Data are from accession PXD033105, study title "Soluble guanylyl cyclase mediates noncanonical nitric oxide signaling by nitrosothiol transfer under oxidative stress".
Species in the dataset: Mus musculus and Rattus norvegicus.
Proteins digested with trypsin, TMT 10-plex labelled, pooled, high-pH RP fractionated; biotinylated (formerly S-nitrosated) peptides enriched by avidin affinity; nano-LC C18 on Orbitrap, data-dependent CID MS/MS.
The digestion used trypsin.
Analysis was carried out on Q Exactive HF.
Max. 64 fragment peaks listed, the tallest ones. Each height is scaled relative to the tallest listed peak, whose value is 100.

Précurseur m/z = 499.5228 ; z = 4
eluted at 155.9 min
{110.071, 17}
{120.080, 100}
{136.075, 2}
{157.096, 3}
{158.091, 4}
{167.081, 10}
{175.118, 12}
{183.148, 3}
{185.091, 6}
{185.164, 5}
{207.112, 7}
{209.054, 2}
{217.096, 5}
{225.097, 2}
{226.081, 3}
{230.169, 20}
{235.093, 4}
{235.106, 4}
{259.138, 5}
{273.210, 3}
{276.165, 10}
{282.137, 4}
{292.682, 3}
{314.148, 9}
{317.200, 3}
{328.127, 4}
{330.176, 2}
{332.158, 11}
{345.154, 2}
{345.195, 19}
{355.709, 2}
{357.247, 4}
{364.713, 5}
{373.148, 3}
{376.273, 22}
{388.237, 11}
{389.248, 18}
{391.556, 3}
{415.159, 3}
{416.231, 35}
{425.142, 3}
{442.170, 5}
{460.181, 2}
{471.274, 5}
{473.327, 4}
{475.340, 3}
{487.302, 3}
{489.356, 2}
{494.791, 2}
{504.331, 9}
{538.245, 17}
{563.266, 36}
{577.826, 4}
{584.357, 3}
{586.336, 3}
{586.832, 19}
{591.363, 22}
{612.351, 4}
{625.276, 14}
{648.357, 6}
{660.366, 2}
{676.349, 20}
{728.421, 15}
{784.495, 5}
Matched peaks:
  376.27 y1
  504.33 y2
  591.36 y3
  728.42 y4
  364.71 y4^2
  494.79 y6^2
  586.83 y8^2
  391.56 y8^3
  660.37 y9^2
  345.20 b1
  416.23 b2
  563.27 b3
  676.35 b4
  487.30 y2-NH3
  355.71 y4-H2O^2
  577.83 y8-H2O^2
  612.35 b4-CH4SO
  317.20 a1
  388.24 a2
  648.36 a4
  157.10 int(PS-CO)
  167.08 int(PS-H2O)
  185.09 int(PS)
  207.11 int(SF-CO)
  217.10 int(SF-H2O)
  225.10 int(HS)
  235.11 int(SF)
  314.15 int(FPS-H2O)
  332.16 int(FPS)
  110.07 immonium H
  120.08 immonium F
  230.17 whole tag
Ranked matches:
1. [TMT6plex]-DAM[Oxidation]LFPSFIHSQK[TMT6plex], firm
Chemical formula: C86[13C]8H145N19[15N]2O24S; Precursor mass error: -4.0 ppm; Matched intensity: 73%; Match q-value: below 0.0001